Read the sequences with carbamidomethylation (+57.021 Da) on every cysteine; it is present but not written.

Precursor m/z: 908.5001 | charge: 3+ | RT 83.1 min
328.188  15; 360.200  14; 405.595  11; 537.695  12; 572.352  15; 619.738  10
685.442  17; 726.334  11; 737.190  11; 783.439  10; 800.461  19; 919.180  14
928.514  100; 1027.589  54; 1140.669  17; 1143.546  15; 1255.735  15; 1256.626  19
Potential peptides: {"LIKEIQEDASELVDLVGADIIVAGGR": "90%"}
Mods: none | Molecular formula: C119H203N31O41 | Theoretical neutral mass: 2722.4753 Da | Error: +1.2 ppm | Share of listed intensity explained: 74% | Bond coverage: 8 of 25 | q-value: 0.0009 | Protein match: Electron transfer flavoprotein FAD-binding domain protein (etfA, E6MI07) | Protein positions: 198-223 | Organism: Pseudoramibacter alactolyticus | Precursor neutral mass: 2722.478 Da | Residues whose order the peaks leave open: L1-E11, L12-D14, G17-A18, I21-V22, A23-R26
Fragment matches: internal LVD = 328.188; y4 = 360.200; y6 = 572.352; y7 = 685.442; y8-NH3 = 783.439; y8 = 800.461; y10 = 928.514; y11 = 1027.589; y12 = 1140.669; b11 = 1256.626

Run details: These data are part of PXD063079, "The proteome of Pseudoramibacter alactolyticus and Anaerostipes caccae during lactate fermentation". Organisms in this study: Anaerostipes caccae and Pseudoramibacter alactolyticus. Conditions of this sample: material: cells; time: mid-exponential phase. Peptides were produced with trypsin as the protease. Instrument and fragmentation method: Q Exactive, HCD.